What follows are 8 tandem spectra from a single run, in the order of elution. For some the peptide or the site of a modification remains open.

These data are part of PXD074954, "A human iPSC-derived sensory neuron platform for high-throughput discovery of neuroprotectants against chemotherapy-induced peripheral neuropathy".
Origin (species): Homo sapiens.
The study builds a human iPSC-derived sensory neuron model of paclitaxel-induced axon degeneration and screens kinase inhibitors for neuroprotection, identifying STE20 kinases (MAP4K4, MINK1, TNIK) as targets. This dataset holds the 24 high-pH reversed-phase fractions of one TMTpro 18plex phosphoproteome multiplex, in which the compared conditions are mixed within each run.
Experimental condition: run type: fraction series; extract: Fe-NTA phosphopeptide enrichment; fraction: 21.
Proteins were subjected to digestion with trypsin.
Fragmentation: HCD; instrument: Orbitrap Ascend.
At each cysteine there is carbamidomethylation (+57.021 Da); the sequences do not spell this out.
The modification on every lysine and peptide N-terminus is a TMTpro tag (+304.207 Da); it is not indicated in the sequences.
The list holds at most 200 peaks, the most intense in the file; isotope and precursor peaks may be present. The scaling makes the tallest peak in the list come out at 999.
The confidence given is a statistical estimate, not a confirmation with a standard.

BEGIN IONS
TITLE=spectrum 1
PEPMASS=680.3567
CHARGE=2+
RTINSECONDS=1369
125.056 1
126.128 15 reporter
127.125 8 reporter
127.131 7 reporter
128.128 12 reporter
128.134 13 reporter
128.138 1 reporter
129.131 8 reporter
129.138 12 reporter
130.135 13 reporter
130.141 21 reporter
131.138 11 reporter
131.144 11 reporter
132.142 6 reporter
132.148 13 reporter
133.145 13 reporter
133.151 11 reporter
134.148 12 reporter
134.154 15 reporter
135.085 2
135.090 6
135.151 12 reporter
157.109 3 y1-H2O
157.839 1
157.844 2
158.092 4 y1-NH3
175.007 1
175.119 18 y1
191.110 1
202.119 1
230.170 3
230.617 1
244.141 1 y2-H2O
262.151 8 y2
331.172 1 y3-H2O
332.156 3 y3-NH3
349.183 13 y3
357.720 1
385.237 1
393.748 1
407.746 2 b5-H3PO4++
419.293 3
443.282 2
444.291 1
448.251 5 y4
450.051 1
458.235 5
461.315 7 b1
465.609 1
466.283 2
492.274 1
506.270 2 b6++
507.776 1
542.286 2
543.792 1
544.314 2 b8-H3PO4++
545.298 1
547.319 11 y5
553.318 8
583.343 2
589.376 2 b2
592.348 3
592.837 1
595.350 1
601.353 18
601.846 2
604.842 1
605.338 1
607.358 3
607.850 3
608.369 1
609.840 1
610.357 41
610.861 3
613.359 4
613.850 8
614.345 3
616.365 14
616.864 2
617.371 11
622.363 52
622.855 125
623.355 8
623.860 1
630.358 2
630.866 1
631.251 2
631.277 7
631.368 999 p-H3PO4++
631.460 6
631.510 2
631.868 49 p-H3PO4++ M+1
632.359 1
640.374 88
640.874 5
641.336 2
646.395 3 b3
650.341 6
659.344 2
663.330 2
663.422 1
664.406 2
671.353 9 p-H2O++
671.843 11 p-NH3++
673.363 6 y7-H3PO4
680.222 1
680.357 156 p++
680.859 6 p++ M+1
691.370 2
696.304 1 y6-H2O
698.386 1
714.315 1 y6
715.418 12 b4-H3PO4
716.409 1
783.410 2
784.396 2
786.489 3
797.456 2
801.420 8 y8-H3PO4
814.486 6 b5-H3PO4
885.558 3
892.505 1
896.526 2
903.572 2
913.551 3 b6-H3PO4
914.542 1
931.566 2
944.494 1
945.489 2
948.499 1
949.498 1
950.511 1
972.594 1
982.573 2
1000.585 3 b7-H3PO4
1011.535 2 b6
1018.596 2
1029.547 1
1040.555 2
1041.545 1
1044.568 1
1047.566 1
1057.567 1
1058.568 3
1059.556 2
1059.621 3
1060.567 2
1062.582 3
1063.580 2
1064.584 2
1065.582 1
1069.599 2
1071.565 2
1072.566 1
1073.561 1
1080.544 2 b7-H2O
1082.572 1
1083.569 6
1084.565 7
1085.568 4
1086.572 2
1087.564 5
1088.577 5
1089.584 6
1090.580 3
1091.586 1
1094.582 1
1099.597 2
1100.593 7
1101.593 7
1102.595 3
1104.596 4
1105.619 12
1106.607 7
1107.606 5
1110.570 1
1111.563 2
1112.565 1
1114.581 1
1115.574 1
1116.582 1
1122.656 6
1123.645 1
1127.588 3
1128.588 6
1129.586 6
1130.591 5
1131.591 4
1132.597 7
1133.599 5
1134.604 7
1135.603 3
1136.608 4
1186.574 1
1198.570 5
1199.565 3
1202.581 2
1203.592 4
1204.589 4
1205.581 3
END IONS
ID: RQGS(+79.97)VVSSR
Match confidence: 90%
PTMs: phosphorylation on S4
Mass error: -0.3 ppm
Species: Homo sapiens
Order not shown by the fragments: none

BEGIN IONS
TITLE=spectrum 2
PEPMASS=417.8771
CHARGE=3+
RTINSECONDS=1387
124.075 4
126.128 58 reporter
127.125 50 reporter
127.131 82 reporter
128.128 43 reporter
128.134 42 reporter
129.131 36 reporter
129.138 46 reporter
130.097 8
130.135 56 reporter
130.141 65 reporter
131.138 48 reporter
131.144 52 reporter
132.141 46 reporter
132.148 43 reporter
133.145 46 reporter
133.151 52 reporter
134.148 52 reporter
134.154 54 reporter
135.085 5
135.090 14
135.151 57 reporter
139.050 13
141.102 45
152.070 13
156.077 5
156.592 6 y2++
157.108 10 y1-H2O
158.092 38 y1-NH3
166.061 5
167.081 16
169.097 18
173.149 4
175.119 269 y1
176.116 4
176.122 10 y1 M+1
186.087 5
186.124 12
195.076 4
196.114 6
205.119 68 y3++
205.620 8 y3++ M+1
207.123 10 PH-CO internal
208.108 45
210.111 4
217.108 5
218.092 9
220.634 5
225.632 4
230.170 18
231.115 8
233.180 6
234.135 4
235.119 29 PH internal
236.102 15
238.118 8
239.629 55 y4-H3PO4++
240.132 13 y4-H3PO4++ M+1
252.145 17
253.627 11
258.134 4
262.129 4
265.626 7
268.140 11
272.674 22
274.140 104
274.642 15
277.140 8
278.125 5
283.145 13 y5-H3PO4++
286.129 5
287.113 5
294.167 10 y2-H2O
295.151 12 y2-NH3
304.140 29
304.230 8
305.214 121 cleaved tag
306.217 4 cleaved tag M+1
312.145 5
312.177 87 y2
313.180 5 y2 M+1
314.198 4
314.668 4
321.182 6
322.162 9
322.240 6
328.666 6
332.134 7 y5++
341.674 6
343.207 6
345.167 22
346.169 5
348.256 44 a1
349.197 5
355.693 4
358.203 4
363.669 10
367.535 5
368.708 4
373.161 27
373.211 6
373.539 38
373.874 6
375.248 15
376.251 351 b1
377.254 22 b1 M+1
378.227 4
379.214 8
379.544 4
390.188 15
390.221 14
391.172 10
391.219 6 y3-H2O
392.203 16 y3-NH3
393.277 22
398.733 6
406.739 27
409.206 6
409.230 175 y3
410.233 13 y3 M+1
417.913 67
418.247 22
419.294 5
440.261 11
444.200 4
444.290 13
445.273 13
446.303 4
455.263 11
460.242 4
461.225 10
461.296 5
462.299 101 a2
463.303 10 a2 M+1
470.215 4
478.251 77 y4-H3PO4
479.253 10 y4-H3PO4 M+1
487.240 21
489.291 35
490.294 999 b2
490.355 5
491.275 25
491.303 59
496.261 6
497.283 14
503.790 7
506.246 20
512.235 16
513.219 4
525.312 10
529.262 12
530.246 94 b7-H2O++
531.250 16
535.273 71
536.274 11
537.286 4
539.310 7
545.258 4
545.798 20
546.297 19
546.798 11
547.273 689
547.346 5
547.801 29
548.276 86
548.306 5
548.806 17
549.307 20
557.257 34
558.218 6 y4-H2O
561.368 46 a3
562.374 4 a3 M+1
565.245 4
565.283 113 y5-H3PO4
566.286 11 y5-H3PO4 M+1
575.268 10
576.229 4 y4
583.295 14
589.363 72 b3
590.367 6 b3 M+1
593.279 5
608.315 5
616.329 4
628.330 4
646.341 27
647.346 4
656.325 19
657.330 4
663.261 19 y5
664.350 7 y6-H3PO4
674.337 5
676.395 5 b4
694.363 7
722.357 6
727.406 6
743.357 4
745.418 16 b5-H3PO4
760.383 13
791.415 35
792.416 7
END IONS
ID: ANVSS(+79.97)PHR
Match confidence: 98%
PTMs: phosphorylation on S5
Mass error: +0.1 ppm
Species: Homo sapiens
Order not shown by the fragments: none

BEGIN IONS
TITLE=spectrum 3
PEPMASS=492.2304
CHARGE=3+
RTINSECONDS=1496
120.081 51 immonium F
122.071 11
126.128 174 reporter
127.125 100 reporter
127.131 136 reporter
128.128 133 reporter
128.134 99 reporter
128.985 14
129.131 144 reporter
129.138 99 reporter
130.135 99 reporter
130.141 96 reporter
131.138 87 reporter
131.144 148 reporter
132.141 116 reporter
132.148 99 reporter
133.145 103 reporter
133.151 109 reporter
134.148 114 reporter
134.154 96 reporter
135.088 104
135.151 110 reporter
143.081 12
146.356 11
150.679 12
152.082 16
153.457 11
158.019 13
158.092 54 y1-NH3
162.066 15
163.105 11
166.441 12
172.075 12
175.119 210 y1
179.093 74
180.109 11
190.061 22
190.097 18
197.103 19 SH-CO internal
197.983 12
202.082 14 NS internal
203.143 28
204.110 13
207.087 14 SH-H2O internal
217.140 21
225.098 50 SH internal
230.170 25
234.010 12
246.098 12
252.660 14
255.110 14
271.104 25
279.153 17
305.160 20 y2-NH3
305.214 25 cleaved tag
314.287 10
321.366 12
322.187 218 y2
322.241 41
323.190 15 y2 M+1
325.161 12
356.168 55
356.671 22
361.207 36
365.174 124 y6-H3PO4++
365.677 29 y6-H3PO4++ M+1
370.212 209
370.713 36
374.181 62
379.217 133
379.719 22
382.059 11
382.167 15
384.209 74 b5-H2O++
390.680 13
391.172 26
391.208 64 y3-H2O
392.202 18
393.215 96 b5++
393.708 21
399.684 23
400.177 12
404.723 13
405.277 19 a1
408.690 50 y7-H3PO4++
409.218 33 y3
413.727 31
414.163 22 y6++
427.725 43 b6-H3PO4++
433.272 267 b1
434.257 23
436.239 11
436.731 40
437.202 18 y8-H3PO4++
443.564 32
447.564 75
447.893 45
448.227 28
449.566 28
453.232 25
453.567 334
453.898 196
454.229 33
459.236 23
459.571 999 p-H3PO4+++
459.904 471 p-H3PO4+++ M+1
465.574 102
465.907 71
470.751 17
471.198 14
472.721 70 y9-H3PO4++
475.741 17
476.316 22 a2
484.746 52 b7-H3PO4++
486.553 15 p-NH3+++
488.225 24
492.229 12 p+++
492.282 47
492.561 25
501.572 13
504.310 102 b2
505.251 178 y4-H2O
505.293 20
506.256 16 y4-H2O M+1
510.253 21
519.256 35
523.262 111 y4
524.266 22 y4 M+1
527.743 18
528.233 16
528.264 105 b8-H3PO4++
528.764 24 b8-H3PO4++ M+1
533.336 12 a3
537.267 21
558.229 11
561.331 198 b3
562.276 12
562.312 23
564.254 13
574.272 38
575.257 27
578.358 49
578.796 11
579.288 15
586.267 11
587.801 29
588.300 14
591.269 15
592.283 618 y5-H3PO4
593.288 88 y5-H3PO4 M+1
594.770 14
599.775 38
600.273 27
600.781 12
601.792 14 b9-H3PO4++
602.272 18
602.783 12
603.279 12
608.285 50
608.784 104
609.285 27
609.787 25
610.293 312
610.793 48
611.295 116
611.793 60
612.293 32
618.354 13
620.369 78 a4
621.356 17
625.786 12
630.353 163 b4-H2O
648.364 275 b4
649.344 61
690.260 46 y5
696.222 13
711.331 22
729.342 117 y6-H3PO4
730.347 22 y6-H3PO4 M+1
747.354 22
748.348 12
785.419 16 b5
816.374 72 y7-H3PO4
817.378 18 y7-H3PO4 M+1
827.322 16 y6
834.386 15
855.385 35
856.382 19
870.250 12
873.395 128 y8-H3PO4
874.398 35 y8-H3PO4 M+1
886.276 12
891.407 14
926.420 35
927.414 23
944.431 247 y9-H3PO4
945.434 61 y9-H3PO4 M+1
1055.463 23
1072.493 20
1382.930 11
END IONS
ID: QAGSHS(+79.97)NSFR
Match confidence: 80%
Next best: QAGSHSNS(+79.97)FR (confidence 15%)
The fragments leave the site open.
Species: Homo sapiens

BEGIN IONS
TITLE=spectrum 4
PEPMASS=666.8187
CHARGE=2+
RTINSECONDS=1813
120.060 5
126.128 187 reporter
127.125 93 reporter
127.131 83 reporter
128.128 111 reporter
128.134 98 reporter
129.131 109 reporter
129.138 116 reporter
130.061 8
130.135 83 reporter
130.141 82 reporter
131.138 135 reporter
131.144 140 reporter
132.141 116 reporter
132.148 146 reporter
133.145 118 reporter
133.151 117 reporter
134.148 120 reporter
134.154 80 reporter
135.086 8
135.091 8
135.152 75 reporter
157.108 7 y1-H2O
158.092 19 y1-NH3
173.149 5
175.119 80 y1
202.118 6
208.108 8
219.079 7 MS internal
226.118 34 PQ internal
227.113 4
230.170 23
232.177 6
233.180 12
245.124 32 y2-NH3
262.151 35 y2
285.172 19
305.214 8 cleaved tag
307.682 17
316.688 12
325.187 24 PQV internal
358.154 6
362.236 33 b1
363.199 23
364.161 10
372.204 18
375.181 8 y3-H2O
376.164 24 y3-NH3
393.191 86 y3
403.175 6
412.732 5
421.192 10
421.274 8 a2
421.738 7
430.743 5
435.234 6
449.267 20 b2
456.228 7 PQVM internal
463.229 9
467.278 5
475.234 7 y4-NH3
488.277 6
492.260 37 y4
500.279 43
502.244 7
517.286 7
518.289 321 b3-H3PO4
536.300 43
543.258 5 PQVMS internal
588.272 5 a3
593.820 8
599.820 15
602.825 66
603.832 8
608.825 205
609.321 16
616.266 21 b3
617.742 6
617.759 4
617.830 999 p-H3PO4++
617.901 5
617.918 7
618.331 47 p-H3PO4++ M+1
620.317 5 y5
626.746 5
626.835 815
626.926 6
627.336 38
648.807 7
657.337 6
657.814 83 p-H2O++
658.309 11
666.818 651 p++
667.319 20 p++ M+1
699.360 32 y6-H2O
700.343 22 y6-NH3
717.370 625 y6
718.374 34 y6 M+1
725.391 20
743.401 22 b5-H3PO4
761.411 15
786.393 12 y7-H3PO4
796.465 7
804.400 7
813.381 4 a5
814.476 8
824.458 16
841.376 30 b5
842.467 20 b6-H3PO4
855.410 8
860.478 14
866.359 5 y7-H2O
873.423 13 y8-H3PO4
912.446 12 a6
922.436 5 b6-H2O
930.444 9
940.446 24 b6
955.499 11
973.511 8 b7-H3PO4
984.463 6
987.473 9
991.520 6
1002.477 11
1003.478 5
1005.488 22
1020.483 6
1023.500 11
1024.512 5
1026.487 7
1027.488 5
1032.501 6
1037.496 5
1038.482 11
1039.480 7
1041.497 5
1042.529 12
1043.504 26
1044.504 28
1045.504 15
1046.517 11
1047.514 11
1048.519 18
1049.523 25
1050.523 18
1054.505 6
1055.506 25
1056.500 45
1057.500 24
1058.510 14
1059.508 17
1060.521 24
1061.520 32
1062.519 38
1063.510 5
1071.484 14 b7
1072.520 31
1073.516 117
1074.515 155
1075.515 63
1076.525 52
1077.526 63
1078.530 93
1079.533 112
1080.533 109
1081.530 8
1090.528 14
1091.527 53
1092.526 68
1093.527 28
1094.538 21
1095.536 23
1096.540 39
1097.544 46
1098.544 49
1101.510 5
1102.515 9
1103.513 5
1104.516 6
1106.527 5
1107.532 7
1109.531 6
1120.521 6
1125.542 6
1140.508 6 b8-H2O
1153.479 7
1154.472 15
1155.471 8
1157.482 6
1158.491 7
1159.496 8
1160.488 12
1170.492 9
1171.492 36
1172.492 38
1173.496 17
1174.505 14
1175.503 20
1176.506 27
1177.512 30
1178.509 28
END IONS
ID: GSS(+79.97)PQVMSR
Match confidence: 99%
PTMs: phosphorylation on S3
Mass error: -0.1 ppm
Species: Homo sapiens
Order not shown by the fragments: none

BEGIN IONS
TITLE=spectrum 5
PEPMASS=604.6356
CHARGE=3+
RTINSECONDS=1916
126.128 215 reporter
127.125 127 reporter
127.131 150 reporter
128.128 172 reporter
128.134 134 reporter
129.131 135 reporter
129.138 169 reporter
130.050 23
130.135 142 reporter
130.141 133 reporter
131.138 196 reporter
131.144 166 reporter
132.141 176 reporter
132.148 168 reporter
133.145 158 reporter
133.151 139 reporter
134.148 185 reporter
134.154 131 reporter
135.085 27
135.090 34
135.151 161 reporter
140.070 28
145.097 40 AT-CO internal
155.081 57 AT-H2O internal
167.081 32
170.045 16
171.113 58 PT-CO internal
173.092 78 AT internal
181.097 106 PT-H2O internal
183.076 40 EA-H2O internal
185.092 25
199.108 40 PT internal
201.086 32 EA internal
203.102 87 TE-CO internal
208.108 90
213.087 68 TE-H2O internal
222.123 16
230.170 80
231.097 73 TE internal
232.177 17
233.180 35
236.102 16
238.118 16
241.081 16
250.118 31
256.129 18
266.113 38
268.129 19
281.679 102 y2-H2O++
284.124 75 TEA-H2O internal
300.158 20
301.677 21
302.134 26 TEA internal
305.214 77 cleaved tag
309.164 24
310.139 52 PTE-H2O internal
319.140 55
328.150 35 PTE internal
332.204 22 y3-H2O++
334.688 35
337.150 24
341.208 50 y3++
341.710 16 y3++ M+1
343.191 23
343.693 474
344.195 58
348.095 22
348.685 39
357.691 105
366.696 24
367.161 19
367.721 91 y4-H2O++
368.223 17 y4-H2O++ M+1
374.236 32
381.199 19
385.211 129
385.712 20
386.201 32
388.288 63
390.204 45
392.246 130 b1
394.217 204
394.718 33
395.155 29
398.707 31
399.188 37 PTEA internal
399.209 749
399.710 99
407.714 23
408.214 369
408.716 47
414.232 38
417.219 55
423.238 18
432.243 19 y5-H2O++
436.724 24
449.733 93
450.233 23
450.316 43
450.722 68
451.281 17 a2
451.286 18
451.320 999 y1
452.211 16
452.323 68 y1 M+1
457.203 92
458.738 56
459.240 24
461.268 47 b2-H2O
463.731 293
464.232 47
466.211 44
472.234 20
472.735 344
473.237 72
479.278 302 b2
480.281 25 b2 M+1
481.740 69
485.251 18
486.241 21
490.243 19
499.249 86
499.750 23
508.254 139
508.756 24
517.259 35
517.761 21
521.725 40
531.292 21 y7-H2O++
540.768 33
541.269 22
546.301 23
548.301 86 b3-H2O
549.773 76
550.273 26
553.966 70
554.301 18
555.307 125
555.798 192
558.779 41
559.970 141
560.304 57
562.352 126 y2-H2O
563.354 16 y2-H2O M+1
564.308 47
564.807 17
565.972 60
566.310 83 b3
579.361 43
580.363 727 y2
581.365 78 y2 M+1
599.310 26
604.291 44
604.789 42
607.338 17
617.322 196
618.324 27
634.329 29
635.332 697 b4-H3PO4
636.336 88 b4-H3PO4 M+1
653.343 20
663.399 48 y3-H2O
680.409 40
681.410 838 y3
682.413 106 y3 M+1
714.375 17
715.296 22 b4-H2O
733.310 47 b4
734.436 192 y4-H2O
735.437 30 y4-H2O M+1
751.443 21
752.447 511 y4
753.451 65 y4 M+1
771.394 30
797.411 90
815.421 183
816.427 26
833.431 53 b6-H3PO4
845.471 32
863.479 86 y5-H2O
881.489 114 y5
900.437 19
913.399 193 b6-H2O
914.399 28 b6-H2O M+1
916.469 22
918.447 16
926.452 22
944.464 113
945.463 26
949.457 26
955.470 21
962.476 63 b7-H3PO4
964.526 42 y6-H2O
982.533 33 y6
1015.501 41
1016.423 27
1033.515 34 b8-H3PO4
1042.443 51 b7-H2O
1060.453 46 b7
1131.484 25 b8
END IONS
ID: SSSS(+79.97)PTEATEK
Match confidence: 95%
PTMs: phosphorylation on S4
Mass error: +0.2 ppm
Species: Homo sapiens
Order not shown by the fragments: none

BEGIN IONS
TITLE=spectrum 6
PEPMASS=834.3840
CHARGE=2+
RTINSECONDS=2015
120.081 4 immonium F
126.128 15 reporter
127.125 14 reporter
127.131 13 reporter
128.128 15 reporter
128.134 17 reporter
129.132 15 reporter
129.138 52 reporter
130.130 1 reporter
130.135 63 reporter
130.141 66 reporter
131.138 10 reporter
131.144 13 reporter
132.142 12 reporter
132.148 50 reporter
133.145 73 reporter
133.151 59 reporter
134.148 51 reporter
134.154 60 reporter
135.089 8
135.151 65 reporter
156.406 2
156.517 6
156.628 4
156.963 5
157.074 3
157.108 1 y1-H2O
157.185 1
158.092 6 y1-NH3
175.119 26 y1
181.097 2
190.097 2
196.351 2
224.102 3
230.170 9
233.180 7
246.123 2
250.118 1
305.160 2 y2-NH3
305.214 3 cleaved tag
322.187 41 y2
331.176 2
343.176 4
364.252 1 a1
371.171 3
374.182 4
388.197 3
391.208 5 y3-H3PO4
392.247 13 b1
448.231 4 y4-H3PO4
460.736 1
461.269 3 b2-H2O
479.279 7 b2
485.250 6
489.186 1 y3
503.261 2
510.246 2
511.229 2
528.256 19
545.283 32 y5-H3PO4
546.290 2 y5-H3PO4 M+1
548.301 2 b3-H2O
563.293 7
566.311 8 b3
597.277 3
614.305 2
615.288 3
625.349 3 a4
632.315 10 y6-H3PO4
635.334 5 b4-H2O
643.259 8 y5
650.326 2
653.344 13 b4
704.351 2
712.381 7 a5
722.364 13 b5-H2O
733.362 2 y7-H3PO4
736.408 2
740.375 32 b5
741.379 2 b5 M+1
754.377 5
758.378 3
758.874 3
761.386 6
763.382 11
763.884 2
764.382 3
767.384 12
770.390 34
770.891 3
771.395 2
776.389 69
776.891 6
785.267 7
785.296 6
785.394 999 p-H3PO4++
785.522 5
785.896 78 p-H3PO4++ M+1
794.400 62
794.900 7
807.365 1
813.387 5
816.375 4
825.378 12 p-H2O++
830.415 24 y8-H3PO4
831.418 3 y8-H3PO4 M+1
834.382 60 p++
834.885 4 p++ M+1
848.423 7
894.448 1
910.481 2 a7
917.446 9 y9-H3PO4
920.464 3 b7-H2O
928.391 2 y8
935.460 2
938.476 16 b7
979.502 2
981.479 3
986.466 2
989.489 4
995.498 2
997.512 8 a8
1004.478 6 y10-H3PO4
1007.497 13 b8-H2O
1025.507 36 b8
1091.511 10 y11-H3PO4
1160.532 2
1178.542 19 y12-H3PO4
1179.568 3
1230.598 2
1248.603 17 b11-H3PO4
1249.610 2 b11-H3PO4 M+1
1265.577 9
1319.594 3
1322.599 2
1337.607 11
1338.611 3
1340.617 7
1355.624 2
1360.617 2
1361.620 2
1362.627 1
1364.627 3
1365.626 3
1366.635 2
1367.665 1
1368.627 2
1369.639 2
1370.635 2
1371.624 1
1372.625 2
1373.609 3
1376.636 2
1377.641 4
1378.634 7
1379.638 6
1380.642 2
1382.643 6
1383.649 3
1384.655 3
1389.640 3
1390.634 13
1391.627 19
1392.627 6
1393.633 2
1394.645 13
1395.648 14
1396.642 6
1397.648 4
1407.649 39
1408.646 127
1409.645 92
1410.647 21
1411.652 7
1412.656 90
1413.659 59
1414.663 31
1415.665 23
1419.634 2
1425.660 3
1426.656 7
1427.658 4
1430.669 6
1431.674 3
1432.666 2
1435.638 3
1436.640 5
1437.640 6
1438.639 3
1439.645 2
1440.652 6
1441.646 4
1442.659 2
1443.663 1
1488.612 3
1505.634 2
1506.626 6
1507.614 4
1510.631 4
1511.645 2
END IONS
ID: SSSSSPTSPGS(+79.97)FR
Match confidence: 95%
PTMs: phosphorylation on S11
Mass error: +0.6 ppm
Species: Homo sapiens
Order not shown by the fragments: P6-T7, P9-G10

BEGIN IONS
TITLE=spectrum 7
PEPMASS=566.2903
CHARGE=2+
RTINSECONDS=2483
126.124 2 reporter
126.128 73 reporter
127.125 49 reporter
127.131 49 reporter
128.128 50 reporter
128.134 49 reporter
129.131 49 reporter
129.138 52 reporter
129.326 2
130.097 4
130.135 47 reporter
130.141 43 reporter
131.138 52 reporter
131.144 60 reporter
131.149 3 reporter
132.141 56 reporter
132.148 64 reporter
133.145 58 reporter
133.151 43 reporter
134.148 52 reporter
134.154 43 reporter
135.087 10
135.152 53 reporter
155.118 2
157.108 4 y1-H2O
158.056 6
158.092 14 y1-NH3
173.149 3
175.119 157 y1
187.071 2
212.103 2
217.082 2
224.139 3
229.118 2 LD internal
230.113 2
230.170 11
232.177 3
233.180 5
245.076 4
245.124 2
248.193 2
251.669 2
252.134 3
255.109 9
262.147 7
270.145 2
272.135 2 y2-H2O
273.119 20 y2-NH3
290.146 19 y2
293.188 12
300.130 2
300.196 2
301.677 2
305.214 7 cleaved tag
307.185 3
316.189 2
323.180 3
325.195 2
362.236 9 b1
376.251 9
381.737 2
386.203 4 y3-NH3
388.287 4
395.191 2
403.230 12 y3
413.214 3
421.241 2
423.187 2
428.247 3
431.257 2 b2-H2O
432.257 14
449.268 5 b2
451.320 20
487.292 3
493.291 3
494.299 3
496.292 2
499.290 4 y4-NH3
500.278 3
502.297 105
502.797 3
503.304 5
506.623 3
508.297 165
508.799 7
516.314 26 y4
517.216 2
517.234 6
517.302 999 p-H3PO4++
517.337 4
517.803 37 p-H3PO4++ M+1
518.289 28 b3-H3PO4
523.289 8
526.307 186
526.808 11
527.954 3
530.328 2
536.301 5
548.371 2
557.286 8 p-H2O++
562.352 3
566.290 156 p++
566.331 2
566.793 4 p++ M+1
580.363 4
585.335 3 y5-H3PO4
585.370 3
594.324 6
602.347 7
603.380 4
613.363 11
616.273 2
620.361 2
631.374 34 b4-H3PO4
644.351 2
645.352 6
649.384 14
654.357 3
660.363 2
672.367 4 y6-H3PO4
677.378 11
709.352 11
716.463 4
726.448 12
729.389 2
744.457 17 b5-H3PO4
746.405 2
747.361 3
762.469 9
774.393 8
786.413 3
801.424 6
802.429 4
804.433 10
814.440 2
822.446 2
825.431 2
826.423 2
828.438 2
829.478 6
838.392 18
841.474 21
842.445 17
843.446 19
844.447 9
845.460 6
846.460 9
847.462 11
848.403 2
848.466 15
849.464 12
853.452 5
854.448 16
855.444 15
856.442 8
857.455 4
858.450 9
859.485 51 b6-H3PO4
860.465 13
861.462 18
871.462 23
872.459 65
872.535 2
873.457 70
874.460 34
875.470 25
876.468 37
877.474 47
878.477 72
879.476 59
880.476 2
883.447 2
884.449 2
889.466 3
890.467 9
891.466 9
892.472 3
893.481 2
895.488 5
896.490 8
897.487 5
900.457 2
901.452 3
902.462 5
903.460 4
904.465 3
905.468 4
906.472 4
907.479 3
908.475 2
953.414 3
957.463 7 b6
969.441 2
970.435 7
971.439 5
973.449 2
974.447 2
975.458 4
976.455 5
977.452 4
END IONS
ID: GSS(+79.97)LLDR
Match confidence: 35%
Next best: GSS(+79.97)ILDR (confidence 35%); GS(+79.97)SLLDR (confidence 25%)

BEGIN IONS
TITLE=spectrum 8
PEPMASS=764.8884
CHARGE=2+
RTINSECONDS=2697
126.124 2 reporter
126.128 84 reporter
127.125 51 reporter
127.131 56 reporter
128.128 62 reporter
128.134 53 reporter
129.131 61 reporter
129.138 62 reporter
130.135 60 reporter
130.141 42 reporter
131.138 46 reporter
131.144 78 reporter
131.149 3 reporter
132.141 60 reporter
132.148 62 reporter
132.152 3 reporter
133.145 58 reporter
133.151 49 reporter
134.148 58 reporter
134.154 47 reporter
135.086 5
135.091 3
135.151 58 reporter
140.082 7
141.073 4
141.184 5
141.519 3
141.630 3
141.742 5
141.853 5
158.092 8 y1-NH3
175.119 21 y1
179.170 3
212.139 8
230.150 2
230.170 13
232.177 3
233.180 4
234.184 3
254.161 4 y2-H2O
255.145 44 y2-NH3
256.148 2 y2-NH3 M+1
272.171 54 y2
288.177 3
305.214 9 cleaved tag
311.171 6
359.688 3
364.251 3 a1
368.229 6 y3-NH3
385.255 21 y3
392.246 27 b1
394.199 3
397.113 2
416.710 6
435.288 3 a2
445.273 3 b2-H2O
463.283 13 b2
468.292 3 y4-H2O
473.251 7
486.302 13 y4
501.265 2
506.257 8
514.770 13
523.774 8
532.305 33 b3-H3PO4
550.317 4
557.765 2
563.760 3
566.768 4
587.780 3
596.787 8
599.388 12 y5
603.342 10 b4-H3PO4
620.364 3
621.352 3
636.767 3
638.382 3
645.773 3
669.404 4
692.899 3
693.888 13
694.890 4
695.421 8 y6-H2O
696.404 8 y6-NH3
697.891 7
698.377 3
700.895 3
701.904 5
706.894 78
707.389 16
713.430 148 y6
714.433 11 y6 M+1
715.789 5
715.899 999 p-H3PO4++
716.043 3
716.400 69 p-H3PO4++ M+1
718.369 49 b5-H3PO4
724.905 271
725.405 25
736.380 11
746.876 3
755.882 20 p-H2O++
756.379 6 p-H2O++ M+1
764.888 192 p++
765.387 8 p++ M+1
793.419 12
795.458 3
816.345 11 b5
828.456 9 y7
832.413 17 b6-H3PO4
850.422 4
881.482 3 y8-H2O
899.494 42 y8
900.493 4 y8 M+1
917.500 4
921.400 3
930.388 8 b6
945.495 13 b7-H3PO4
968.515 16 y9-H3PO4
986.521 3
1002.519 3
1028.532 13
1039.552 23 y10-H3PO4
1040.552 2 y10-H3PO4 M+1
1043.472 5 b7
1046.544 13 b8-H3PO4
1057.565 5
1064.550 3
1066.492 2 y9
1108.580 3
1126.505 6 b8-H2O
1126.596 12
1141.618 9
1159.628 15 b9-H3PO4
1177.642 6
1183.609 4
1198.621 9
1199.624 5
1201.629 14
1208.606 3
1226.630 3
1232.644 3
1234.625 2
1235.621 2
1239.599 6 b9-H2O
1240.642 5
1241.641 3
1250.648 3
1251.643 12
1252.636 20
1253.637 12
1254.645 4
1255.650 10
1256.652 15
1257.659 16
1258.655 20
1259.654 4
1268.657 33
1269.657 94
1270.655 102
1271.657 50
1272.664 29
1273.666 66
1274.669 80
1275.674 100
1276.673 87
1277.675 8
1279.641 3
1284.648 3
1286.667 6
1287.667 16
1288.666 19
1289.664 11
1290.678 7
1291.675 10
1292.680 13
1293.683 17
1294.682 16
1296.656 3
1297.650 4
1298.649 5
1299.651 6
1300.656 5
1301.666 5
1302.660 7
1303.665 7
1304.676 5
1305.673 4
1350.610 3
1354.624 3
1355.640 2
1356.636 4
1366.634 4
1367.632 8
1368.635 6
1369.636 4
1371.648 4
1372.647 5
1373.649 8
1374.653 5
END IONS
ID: SAS(+79.97)ADNLTLPR
Match confidence: 99%
PTMs: phosphorylation on S3
Mass error: +0.2 ppm
Species: Homo sapiens
Order not shown by the fragments: none